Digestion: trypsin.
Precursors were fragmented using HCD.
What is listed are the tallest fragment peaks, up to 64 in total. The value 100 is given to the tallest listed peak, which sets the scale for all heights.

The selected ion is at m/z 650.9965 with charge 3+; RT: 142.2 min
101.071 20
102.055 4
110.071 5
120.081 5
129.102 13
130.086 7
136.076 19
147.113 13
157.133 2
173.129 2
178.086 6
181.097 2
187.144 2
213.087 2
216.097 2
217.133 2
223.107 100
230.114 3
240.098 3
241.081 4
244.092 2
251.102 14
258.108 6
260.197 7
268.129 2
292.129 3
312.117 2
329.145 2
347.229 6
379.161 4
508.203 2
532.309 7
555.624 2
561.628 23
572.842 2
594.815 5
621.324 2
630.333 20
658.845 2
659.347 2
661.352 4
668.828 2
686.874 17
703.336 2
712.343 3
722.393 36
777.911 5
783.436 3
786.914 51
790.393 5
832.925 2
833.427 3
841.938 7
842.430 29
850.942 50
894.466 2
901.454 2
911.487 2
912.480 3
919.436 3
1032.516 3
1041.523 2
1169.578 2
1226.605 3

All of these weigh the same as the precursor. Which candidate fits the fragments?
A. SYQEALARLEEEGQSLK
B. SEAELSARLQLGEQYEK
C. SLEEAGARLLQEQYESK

Choice A, SYQEALARLEEEGQSLK. Compare the matched b and y ions: 17 for A, 1 for B and 1 for C.

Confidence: 0.99
Marked peaks:
| m/z | ion |
|---|---|
| 147.113 | y1 |
| 260.197 | y2 |
| 347.229 | y3 |
| 532.309 | y5 |
| 661.352 | y6 |
| 790.393 | y7 |
| 919.436 | y8 |
| 1032.516 | y9 |
| 594.815 | y10 2+ |
| 630.333 | y11 2+ |
| 686.874 | y12 2+ |
| 722.393 | y13 2+ |
| 786.914 | y14 2+ |
| 850.942 | y15 2+ |
| 251.102 | b2 |
| 379.161 | b3 |
| 508.203 | b4 |
| 129.102 | y1-H2O |
| 130.086 | y1-NH3 |
| 621.324 | y11-H2O 2+ |
| 777.911 | y14-H2O 2+ |
| 841.938 | y15-H2O 2+ |
| 842.430 | y15-NH3 2+ |
| 901.454 | b8-H2O |
| 223.107 | a2 |
| 216.097 | internal-QS |
| 230.114 | internal-QE-CO |
| 240.098 | internal-QE-H2O |
| 258.108 | internal-QE |
| 292.129 | internal-YQ |
| 329.145 | internal-QEA |
| 101.071 | Imm-Q |
| 102.055 | Imm-E |
| 136.076 | Imm-Y |